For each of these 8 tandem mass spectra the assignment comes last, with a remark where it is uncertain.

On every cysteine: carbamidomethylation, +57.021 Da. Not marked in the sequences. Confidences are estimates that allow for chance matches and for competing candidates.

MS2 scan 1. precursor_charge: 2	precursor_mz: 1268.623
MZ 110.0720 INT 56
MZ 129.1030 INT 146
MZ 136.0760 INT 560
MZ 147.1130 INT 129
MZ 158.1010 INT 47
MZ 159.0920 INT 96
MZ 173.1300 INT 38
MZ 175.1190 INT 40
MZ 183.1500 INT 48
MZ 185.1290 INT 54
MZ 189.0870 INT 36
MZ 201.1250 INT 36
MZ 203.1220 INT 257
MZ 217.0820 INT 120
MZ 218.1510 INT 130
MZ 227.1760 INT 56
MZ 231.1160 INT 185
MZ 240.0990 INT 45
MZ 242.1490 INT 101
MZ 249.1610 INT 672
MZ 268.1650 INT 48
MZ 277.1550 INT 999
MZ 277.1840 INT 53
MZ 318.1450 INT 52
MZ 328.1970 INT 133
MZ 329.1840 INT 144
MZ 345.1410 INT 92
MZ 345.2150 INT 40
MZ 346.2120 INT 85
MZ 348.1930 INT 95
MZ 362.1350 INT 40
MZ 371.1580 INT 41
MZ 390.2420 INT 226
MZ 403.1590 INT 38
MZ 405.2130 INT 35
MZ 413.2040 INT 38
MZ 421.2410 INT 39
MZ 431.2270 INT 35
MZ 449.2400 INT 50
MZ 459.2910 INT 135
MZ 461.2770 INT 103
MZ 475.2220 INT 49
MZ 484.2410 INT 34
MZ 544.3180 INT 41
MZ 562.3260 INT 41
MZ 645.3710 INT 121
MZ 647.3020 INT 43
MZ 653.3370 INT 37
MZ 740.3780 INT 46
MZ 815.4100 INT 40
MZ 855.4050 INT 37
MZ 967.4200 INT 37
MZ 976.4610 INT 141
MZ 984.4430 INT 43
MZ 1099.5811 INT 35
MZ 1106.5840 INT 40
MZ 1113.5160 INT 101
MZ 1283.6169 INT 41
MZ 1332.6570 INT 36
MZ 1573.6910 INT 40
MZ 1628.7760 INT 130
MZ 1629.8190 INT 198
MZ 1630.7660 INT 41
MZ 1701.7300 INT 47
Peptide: YLIATSEQ[+0.9840]PISAFHSDEWLQAK isolated at M+1
Est. probability: 0.55
Also possible: YLIATSEQPISAFHSDEWLQAK isolated at M+2 (0.35)
Labelled peaks, assuming the first: y1 at 147.1130 | y2 at 218.1510 | y3 at 346.2120 | y4 at 459.2910 | y5 at 645.3710 | y8 at 976.4610 | y9 at 1113.5160 | y14 at 1628.7760 | b2 at 277.1550 | b3 at 390.2420 | b4 at 461.2770 | b5 at 562.3260 | y1-18 at 129.1030 | y2-17 at 201.1250 | y3-18 at 328.1970 | y3-17 at 329.1840 | b5-18 at 544.3180 | b10-18 at 1099.5811 | a2 at 249.1610 | int IA at 185.1290 | int TS at 189.0870 | int SE at 217.0820 | int LI at 227.1760 | int LQ at 242.1490 | int PISAFH at 653.3370 | H immonium at 110.0720 | Y immonium at 136.0760 | W immonium at 159.0920

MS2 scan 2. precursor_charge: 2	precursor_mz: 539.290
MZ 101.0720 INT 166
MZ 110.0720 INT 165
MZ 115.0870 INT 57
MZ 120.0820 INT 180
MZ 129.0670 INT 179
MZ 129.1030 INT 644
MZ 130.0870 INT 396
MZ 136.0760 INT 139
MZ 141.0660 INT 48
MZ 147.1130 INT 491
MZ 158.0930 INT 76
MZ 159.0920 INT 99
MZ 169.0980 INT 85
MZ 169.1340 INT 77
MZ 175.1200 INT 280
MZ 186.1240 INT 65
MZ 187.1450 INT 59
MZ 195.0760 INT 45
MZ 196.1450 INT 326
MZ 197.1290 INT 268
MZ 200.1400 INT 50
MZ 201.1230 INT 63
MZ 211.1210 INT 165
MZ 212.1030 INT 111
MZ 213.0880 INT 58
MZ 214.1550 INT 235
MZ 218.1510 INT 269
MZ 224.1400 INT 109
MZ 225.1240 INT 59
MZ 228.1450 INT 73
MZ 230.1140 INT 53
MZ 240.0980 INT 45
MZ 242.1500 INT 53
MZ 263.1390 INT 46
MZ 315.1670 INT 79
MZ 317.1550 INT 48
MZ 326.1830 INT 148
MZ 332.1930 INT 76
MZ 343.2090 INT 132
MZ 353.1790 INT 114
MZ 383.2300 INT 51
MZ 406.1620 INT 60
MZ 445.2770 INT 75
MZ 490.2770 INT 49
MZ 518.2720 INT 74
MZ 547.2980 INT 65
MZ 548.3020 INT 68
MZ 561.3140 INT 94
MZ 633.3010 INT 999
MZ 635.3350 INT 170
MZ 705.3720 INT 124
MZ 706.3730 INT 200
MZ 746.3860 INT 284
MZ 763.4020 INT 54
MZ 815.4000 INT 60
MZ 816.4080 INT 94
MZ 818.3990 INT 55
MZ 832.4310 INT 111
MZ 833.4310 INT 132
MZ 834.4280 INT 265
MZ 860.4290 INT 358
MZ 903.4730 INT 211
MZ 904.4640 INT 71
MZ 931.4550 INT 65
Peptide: ARFE[+14.0157]DLNAK
Est. probability: 0.85
Also possible: nothing close
Labelled peaks: y1 at 147.1130 | y2 at 218.1510 | y3 at 332.1930 | y4 at 445.2770 | b2 at 228.1450 | b4 at 518.2720 | b5 at 633.3010 | b5^2 at 317.1550 | b6 at 746.3860 | b7 at 860.4290 | b8 at 931.4550 | y1-18 at 129.1030 | y1-17 at 130.0870 | y2-18 at 200.1400 | y2-17 at 201.1230 | y3-17 at 315.1670 | y7-18 at 832.4310 | b2-17 at 211.1210 | a4 at 490.2770 | a8 at 903.4730 | int FE[+14.0157]D at 406.1620 | F immonium at 120.0820

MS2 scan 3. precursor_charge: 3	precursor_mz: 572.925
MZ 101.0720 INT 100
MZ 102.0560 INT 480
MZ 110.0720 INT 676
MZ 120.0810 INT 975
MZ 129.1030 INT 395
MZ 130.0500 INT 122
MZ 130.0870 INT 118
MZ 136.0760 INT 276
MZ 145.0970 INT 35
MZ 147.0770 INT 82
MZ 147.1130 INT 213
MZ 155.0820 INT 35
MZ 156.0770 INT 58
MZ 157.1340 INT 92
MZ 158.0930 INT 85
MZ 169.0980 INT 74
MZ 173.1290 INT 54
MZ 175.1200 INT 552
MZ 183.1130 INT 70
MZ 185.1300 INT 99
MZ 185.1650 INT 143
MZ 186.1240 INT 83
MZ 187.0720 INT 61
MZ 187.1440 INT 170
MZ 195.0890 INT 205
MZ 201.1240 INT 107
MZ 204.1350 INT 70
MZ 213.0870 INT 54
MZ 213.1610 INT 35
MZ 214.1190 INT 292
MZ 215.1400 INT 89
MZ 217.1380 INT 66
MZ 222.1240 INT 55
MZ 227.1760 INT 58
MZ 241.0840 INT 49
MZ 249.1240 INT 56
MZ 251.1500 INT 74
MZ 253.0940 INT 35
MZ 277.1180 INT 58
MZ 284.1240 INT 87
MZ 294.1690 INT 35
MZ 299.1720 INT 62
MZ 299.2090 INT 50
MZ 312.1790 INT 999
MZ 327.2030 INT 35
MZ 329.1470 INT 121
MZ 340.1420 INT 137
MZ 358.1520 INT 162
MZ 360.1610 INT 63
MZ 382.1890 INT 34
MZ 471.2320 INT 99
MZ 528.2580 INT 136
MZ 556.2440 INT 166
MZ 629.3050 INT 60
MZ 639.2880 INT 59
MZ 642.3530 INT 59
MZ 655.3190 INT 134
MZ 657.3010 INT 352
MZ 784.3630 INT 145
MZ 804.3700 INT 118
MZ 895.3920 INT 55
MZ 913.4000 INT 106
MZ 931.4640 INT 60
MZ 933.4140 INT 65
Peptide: unknown

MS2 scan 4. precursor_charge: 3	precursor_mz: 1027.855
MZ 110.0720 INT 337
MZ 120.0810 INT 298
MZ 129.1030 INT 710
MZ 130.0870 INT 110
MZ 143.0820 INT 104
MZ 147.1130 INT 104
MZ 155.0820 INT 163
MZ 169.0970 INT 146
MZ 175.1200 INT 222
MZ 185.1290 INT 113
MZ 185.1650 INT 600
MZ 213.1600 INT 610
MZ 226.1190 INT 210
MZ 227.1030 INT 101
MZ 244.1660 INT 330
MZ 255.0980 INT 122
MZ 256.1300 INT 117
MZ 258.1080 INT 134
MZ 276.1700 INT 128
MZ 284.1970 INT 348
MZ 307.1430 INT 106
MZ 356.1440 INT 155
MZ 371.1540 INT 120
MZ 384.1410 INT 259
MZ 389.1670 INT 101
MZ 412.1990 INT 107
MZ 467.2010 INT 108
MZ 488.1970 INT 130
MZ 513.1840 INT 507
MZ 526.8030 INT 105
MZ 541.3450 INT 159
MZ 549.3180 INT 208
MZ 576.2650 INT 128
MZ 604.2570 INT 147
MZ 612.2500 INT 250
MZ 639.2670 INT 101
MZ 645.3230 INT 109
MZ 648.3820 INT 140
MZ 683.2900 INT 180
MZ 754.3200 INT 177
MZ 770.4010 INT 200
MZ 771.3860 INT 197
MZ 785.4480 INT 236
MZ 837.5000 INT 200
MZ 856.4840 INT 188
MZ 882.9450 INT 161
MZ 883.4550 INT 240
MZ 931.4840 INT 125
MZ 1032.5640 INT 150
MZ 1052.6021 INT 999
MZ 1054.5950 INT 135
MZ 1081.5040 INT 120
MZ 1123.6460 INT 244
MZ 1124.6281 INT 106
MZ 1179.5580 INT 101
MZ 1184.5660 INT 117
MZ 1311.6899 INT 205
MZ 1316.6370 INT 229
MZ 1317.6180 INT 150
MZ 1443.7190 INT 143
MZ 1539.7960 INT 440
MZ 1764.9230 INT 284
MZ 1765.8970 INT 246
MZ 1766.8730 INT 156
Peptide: VLAADATAHANSGHPGAPMGMAPVAHVLFNR isolated at M+1
Est. probability: 0.90
Also possible: nothing close
Labelled peaks: y1 at 175.1200 | y4 at 549.3180 | y5 at 648.3820 | y6 at 785.4480 | y7 at 856.4840 | y9 at 1052.6021 | y9^2 at 526.8030 | y10 at 1123.6460 | y12 at 1311.6899 | y14 at 1539.7960 | y14^2 at 770.4010 | y17 at 1764.9230 | y17^2 at 882.9450 | y23^2 at 1184.5660 | b2 at 213.1600 | b3 at 284.1970 | b13 at 1179.5580 | b14 at 1316.6370 | b17^2 at 771.3860 | a2 at 185.1650 | int AA at 143.0820 | int PG at 155.0820 | int AP at 169.0970 | int LA at 185.1290 | int PGA at 226.1190 | int AAD at 258.1080 | int PMGMA at 488.1970 | H immonium at 110.0720 | F immonium at 120.0810

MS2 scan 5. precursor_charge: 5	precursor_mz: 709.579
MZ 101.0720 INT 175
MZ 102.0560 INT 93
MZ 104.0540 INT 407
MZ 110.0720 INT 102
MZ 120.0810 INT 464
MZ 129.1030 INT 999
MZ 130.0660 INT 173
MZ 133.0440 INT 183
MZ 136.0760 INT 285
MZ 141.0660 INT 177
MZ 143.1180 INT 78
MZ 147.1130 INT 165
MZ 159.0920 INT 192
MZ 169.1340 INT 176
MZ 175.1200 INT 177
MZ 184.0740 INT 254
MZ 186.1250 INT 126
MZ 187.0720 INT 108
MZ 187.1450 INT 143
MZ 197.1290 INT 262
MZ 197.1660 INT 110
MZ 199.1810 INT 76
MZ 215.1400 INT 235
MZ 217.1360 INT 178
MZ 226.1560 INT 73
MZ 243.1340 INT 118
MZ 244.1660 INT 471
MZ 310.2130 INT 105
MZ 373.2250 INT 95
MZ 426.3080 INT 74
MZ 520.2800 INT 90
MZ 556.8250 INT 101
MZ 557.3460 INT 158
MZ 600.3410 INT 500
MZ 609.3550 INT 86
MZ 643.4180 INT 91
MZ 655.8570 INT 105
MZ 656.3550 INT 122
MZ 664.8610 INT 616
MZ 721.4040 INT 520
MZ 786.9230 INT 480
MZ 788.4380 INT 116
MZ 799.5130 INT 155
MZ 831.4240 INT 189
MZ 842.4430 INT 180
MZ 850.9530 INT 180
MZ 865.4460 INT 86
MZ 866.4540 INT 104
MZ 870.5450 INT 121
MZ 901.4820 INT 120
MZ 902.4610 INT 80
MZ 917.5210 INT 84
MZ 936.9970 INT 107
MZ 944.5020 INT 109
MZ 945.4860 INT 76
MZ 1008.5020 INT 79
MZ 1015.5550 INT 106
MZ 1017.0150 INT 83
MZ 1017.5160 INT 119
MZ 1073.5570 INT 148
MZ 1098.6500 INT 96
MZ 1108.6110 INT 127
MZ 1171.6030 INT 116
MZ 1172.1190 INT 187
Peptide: KIIAMCNIAGKPVICATQMLESMIKNPRPTR isolated at M+2
Est. probability: 0.99
Also possible: nothing close
Labelled peaks: y1 at 175.1200 | y3 at 373.2250 | y9^2 at 556.8250 | y10^2 at 600.3410 | y11^2 at 664.8610 | y12^2 at 721.4040 | y13^2 at 786.9230 | y14^2 at 850.9530 | y15^2 at 901.4820 | y16^2 at 936.9970 | y17^2 at 1017.0150 | y18^2 at 1073.5570 | y20^2 at 1171.6030 | b4 at 426.3080 | b5 at 557.3460 | b7 at 831.4240 | b8 at 944.5020 | b9 at 1015.5550 | b21^2 at 1172.1190 | y5-17 at 609.3550 | y11-18^2 at 655.8570 | y11-17^2 at 656.3550 | y14-17^2 at 842.4430 | y17-17^2 at 1008.5020 | b3-18^2 at 169.1340 | int GK at 186.1250 | int PV at 197.1290 | int LE-28 at 215.1400 | int KP at 226.1560 | int LE at 243.1340 | int PVI at 310.2130 | Q immonium at 101.0720 | E immonium at 102.0560 | M immonium at 104.0540 | C(cam) immonium at 133.0440 | y17^2 13C at 1017.5160

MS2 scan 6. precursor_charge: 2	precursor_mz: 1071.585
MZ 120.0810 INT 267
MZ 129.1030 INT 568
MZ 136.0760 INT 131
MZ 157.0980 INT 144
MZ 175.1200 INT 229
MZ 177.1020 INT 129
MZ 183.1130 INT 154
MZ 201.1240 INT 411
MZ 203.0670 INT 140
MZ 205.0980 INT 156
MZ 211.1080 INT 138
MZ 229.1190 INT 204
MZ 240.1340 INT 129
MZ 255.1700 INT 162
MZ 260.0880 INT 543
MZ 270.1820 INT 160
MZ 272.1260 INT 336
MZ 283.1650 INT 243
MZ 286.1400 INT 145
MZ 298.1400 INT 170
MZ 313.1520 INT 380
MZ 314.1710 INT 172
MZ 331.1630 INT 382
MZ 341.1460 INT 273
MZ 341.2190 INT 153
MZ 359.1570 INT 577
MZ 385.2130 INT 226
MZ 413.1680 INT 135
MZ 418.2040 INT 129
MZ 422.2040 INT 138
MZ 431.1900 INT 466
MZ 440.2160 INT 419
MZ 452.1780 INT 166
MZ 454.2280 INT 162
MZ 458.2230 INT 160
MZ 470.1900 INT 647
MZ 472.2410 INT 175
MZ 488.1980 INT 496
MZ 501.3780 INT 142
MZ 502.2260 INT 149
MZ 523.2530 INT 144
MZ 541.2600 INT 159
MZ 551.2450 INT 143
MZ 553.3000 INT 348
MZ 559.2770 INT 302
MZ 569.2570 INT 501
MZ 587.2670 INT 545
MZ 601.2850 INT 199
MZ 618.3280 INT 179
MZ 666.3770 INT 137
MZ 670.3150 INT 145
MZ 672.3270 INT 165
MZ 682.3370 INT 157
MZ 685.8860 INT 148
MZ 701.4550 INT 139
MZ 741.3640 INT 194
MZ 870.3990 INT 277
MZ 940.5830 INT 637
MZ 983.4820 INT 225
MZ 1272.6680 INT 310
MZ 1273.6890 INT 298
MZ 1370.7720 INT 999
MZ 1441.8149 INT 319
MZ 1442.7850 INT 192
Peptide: EVSDGVIAPGFEPAAAEILKK isolated at M+1
Est. probability: 0.90
Also possible: nothing close
Labelled peaks: y4 at 501.3780 | y6 at 701.4550 | y9 at 940.5830 | y13 at 1370.7720 | y13^2 at 685.8860 | y14 at 1441.8149 | b2 at 229.1190 | b5 at 488.1980 | b6 at 587.2670 | y1-18 at 129.1030 | b2-18 at 211.1080 | b3-18 at 298.1400 | b4-18 at 413.1680 | b5-18 at 470.1900 | b6-18 at 569.2570 | b7-18 at 682.3370 | a2 at 201.1240 | int PAA at 240.1340 | int SDG at 260.0880 | int GVI at 270.1820 | int DGV at 272.1260 | int AEI at 314.1710 | int GVIA at 341.2190 | int VSDG at 359.1570 | int PGFE at 431.1900 | int PAAAE at 440.2160 | int PAAAEI at 553.3000 | F immonium at 120.0810

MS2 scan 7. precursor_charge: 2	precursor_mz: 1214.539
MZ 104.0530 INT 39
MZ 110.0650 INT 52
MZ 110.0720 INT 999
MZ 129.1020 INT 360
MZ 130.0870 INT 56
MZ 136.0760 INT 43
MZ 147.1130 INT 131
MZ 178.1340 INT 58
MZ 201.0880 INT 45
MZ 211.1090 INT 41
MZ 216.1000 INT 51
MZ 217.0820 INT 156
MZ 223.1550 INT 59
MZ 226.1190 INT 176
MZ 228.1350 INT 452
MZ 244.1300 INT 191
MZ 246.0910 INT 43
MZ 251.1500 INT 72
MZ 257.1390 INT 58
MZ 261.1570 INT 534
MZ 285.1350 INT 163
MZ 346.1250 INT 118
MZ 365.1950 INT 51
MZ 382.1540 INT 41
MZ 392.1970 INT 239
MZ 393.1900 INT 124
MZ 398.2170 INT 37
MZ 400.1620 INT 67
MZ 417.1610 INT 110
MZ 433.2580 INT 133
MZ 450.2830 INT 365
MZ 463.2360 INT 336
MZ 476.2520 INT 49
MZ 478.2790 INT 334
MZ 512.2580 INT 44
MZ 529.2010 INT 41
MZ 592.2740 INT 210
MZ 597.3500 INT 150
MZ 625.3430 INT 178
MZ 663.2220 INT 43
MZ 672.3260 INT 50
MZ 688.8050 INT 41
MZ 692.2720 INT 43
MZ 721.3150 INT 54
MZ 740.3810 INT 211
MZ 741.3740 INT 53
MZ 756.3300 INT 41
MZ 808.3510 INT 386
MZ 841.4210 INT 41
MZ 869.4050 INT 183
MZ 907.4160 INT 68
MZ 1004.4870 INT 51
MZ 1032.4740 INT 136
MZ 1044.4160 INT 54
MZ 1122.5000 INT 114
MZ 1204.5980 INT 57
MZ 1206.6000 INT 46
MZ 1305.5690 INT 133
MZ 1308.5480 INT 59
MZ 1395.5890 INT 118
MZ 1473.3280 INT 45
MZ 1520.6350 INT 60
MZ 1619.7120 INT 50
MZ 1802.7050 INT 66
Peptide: LNIHFDEYSGESQVSEEAMNK isolated at M+1
Est. probability: 0.99
Also possible: nothing close
Labelled peaks: y1 at 147.1130 | y2 at 261.1570 | y3 at 392.1970 | y4 at 463.2360 | y5 at 592.2740 | y6 at 721.3150 | y7 at 808.3510 | y8 at 907.4160 | y10 at 1122.5000 | y12 at 1308.5480 | y13 at 1395.5890 | y16 at 1802.7050 | b2 at 228.1350 | b4 at 478.2790 | b5 at 625.3430 | b6 at 740.3810 | b7 at 869.4050 | b8 at 1032.4740 | b11 at 1305.5690 | b13 at 1520.6350 | b14 at 1619.7120 | y1-18 at 129.1020 | y1-17 at 130.0870 | y2-17 at 244.1300 | b2-17 at 211.1090 | a4 at 450.2830 | a5 at 597.3500 | a7 at 841.4210 | int EA at 201.0880 | int ES at 217.0820 | int IH-28 at 223.1550 | int MN at 246.0910 | int IH at 251.1500 | int HF-28 at 257.1390 | int HF at 285.1350 | int SEE at 346.1250 | int IHF at 398.2170 | int HFD at 400.1620 | int SEEA at 417.1610 | int NIHF at 512.2580 | int HFDE at 529.2010 | M immonium at 104.0530 | H immonium at 110.0720 | Y immonium at 136.0760

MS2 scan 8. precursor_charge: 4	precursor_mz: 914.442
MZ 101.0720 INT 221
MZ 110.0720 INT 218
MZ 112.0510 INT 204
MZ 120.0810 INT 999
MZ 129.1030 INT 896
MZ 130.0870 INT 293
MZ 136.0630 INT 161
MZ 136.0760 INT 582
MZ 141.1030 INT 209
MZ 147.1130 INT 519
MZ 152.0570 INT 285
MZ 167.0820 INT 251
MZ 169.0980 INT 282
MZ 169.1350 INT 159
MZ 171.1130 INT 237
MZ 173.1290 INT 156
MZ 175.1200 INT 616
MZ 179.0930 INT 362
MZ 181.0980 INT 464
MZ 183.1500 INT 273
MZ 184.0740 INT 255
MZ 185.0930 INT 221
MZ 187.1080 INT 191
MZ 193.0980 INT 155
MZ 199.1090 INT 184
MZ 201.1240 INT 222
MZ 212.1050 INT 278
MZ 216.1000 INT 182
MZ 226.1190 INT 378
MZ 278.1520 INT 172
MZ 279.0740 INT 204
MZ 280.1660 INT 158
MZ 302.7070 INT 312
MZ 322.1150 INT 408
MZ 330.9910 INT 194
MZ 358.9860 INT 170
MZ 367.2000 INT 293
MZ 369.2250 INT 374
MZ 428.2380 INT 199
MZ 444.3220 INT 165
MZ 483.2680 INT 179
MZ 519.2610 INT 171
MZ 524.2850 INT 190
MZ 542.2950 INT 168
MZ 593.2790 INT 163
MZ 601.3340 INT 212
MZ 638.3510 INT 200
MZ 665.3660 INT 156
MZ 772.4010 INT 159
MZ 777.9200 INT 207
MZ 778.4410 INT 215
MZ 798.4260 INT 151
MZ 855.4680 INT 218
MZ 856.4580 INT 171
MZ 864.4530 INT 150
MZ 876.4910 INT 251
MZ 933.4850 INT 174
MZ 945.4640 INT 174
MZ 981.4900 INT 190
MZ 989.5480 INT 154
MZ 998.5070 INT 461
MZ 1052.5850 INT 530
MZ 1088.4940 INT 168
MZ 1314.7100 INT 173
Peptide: GSVAGSSLVS[+79.9663]PSPSSLSLASQMSVSGSKPNWPELSR isolated at M+1
Est. probability: 0.25
Also possible: GSVAGSSLVSPS[+79.9663]PSSLSLASQMSVSGSKPNWPELSR isolated at M+1 (0.10); GSVAGSS[+79.9663]LVSPSPSSLSLASQMSVSGSKPNWPELSR isolated at M+1 (0.05); GSVAGS[+79.9663]SLVSPSPSSLSLASQMSVSGSKPNWPELSR isolated at M+1 (0.05)
Labelled peaks, assuming the first: y1 at 175.1200 | y5 at 601.3340 | y8 at 998.5070 | y14^2 at 772.4010 | y17^2 at 945.4640 | y8-17 at 981.4900 | b3-18 at 226.1190 | Q immonium at 101.0720

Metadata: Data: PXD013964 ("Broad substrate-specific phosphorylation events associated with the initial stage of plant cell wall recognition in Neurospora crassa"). Species: Neurospora crassa. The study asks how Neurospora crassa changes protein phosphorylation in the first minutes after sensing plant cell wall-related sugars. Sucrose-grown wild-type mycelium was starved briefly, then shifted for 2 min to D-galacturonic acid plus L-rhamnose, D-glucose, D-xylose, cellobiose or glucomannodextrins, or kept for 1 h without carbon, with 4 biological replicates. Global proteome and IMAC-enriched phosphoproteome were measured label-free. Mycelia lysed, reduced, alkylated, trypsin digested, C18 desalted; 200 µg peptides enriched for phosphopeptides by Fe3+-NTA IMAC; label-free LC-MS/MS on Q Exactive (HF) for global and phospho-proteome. The peptides come from proteins digested with trypsin.